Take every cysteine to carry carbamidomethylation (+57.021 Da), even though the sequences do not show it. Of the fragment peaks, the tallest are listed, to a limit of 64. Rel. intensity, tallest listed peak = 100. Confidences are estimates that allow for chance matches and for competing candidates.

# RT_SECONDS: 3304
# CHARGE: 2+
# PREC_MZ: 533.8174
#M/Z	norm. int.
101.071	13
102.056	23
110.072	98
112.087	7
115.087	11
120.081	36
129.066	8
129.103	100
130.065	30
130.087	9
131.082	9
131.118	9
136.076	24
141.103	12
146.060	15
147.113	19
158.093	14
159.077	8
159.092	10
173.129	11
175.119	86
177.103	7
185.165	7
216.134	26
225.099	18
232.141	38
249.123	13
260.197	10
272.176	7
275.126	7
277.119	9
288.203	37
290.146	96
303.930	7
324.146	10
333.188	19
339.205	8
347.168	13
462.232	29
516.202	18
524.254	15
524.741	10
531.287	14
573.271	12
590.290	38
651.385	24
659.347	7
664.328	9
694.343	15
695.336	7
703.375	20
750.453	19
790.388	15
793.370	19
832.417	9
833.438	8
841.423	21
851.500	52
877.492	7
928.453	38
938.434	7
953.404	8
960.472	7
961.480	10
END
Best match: SKTVYSILR, 0.99
Modified residues: none
Theoretical neutral mass: 1065.6182 Da
Precursor error: +1.9 ppm
Source protein: Eukaryotic translation initiation factor 2 subunit 1 (Eif2s1, Q6ZWX6)
Species: Mus musculus
Precursor neutral mass: 1065.620 Da
Ion assignments:
175.119,y1
288.203,y2
651.385,y5
750.453,y6
851.500,y7
216.134,b2
158.093,y1-NH3
112.087,immonium R-NH3
136.076,immonium Y
Probably mixed in: QKVAPLGAELQESAR/3 at m/z 532.96, with y3 333.188, y4 462.232, y5 590.290, y6 703.375, y7 832.417, y9 960.472

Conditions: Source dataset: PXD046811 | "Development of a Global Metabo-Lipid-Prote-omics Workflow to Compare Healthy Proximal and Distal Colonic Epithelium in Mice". The material is from Mus musculus. The proteins were cleaved with trypsin. These are HCD spectra acquired on Q Exactive HF-X.